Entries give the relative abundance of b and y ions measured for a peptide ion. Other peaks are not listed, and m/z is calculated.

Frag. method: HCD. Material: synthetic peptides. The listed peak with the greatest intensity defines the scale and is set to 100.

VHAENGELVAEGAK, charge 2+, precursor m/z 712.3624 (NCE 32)
147.113(8) [y1];218.150(4) [y2];237.135(100) [b2];
275.171(18) [y3];308.172(30) [b3];404.214(11) [y4];
425.706(2) [b8++];437.214(8) [b4];475.251(29) [y5];
510.759(1) [b10++];551.257(4) [b5];574.320(10) [y6];
608.279(2) [b6];662.828(60) [y13++];687.404(8) [y7];
737.321(7) [b7];816.446(2) [y8];850.405(11) [b8];
873.468(11) [y9];949.474(6) [b9];987.511(16) [y10];
1020.511(3) [b10];1116.553(22) [y11];1149.553(2) [b11];
1187.590(65) [y12];1206.575(1) [b12];1277.612(1) [b13]

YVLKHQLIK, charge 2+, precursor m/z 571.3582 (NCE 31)
147.113(47) [y1];260.197(23) [y2];263.139(84) [b2];
373.281(4) [y3];376.223(4) [b3];383.750(12) [y6++];
385.221(15) [b6++];440.292(52) [y7++];441.763(20) [b7++];
489.827(24) [y8++];498.305(5) [b8++];501.340(16) [y4];
638.398(82) [y5];766.493(51) [y6];769.436(18) [b6];
879.577(100) [y7];882.520(25) [b7];978.646(10) [y8];
995.604(25) [b8]

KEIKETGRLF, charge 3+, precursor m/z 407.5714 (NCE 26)
166.086(15) [y1];250.166(2) [b4++];258.145(4) [b2];
279.170(4) [y2];297.174(24) [y5++];314.687(10) [b5++];
365.211(4) [b6++];371.229(23) [b3];425.743(29) [y7++];
435.271(3) [y3];471.772(4) [b8++];482.285(41) [y8++];
492.293(61) [y4];499.324(11) [b4];528.314(3) [b9++];
546.806(89) [y9++];593.341(100) [y5];628.366(2) [b5];
722.383(46) [y6];850.478(11) [y7]

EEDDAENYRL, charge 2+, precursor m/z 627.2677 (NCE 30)
132.102(33) [y1];259.092(19) [b2];288.203(32) [y2];
451.266(29) [y3];565.309(85) [y4];694.352(100) [y5];
765.389(78) [y6];880.416(45) [y7];995.443(77) [y8];
1124.485(6) [y9]

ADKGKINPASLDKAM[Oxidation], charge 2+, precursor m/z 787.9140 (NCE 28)
237.090(25) [y2];315.166(12) [b3];365.185(38) [y3];
372.188(25) [b4];480.212(38) [y4];500.283(38) [b5];
593.296(12) [y5];613.367(62) [b6];630.834(12) [y12++];
669.872(38) [b13++];680.328(25) [y6];694.882(100) [y13++];
705.391(88) [b14++];727.410(62) [b7];848.418(75) [y8];
895.500(12) [b9];962.461(50) [y9];1075.545(25) [y10];
1095.616(25) [b11];1210.643(25) [b12]